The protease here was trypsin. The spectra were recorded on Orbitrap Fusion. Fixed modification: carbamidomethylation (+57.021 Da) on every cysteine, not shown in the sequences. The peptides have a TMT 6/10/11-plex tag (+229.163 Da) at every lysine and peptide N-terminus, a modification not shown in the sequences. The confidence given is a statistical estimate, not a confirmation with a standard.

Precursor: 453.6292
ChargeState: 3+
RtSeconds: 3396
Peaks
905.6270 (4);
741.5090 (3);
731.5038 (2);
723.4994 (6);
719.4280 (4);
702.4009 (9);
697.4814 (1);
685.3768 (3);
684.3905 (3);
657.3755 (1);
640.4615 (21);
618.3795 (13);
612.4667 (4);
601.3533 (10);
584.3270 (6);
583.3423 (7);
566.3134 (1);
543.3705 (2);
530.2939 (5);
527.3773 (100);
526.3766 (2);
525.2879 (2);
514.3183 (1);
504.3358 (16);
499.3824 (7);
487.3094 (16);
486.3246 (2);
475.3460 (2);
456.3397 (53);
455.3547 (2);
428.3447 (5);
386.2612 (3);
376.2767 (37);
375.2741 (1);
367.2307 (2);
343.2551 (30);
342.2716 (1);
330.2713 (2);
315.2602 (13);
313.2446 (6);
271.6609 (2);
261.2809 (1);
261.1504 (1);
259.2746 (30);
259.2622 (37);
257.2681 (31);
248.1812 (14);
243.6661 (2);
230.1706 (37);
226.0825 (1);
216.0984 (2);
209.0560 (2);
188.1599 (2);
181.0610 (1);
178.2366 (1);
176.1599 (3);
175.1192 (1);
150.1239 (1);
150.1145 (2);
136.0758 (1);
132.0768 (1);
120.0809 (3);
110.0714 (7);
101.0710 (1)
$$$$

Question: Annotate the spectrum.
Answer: 376.2767 (y1 +K), 504.3358 (y2 +Q), 618.3795 (y3 +N), 719.4280 (y4 +T), 343.2551 (b1 +I), 456.3397 (b2 +I), 527.3773 (b3 +A), 640.4615 (b4 +I), 741.5090 (b5 +T), 486.3246 (y2-H2O), 487.3094 (y2-NH3), 601.3533 (y3-NH3), 702.4009 (y4-NH3), 723.4994 (b5-H2O), 315.2602 (a1), 428.3447 (a2), 499.3824 (a3), 612.4667 (a4), 216.0984 (internal TN), 101.0710 (immonium Q), 230.1706 (intact tag)

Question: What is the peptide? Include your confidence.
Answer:
1. IIAITNQK: 99%

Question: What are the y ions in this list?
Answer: y1, y2, y3 and y4.